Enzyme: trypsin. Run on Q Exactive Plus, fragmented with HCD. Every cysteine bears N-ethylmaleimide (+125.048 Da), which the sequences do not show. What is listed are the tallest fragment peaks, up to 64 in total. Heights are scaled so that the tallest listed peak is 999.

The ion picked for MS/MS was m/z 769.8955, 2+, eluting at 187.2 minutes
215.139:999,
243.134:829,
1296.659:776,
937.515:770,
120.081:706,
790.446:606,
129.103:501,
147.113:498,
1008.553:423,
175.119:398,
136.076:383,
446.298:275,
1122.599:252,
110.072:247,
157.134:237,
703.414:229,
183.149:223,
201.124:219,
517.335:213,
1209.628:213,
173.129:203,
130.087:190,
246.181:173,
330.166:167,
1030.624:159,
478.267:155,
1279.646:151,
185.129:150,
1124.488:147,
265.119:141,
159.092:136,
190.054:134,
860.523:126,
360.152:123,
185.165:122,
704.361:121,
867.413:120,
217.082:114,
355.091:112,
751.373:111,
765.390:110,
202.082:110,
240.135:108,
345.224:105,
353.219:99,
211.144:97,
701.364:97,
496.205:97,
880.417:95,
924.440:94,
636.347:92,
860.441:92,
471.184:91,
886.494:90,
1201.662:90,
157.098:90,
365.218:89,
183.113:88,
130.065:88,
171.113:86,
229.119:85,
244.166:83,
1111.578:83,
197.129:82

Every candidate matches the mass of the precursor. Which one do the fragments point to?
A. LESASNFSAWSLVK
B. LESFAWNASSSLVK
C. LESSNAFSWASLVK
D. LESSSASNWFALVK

C

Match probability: 0.99
Peak assignments: Imm-F 120.081 | y1-H2O 129.103 | y1-NH3 130.087 | y1 147.113 | Imm-W 159.092 | internal SL-CO 173.129 | internal SL-H2O 183.113 | internal SL 201.124 | internal SN 202.082 | a2 215.139 | internal ES 217.082 | b2 243.134 | y2 246.181 | b3 330.166 | internal SSNA 360.152 | y4 446.298 | y5 517.335 | y6 703.414 | y7 790.446 | y8 937.515 | y9 1008.553 | y10 1122.599 | y11 1209.628 | y12 1296.659